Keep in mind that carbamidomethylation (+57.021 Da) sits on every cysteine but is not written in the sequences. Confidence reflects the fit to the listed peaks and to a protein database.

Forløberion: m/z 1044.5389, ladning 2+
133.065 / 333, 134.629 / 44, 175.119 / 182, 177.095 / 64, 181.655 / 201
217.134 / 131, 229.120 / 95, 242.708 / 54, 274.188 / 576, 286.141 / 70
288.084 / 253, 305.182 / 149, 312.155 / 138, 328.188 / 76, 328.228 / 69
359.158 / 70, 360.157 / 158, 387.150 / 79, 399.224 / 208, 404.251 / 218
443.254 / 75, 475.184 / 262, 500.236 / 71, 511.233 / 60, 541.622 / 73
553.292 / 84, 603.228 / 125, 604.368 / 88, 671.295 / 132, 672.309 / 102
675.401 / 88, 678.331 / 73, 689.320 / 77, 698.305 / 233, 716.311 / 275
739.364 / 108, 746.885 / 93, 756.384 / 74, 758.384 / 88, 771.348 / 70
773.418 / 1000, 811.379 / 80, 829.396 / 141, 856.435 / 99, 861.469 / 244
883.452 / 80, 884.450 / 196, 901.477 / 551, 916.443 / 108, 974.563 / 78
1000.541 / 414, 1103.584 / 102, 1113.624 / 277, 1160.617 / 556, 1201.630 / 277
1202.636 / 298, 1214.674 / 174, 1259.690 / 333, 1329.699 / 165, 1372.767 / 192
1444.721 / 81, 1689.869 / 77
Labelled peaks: 305.18 [y3]; 404.25 [y4]; 604.37 [y6]; 675.40 [y7]; 861.47 [y9]; 974.56 [y10]; 1103.58 [y11]; 1160.62 [y12]; 1259.69 [y13]; 1372.77 [y14]; 288.08 [b3]; 387.15 [b4]; 603.23 [b6]; 716.31 [b7]; 829.40 [b8]; 698.31 [b7-H2O]; 811.38 [b8-H2O]; 359.16 [a4]; 286.14 [internal VGE]; 443.25 [internal DTLI]
Possible sequences:
1. DGDVDTLIVGELGEATVVTGK: near certain, 99%
PTMs: none; Precursor mass error: -0.1 ppm; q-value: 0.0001; Taxon: Mycobacterium tuberculosis; Precursor neutral mass: 2087.063 Da; Order not shown by the fragments: D1-D3, D5-T6, G13-E14, T16-V17, T19-K21
Looks chimeric with: LGIDPFDDTLVQPSSIDVR [z=2] - 175.12 [y1]; 274.19 [y2]; 399.22 [b4]; 773.42 [y7]; 901.48 [y8]; 1000.54 [y9]; 1113.62 [y10]; 1214.67 [y11]; 1329.70 [y12]; 1444.72 [y13]

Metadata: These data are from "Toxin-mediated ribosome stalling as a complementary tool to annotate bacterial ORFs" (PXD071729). The sample material stems from Mycobacterium tuberculosis H37Rv. The proteins were cleaved with trypsin. Recorded on Orbitrap Eclipse.